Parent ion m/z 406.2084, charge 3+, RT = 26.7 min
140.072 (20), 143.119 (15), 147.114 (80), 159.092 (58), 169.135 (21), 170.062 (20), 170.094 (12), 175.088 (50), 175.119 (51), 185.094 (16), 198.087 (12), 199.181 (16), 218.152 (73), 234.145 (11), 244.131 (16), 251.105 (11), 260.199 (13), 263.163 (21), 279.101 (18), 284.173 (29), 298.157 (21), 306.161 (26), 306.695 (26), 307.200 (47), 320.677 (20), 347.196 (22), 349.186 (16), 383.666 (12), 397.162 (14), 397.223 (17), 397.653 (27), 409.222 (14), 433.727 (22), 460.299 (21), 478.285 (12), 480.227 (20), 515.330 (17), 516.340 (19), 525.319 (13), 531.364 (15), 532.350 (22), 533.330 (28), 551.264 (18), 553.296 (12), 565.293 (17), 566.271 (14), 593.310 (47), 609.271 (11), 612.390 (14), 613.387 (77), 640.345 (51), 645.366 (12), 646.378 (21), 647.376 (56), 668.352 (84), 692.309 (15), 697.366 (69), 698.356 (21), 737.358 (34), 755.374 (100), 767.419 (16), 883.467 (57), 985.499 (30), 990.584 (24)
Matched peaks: y1 at 147.114, imm. W at 159.092, y4²⁺ at 263.163, y2 at 284.173, a2 at 306.161, y5²⁺ at 320.677, y7-NH3²⁺ at 433.727, y4 at 525.319, y5 at 640.345, b5 at 692.309, y6-H2O at 737.358, y6 at 755.374, y7 at 883.467
Possible peptides:
* FWKDN(+0.98)LQHK (very high, 99%)
PTMs: deamidation on N5
Elemental formula: C57H81N15O15
Error: -0.2 ppm
Matched intensity: 29%
Neutral mass: 1215.603 Da

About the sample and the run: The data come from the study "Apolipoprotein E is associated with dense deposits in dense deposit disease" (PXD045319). The sample under study is from Homo sapiens. The sample: material: laser-microdissected glomeruli (FFPE kidney biopsy); clinical group: dense deposit disease. Proteins were proteolysed with trypsin.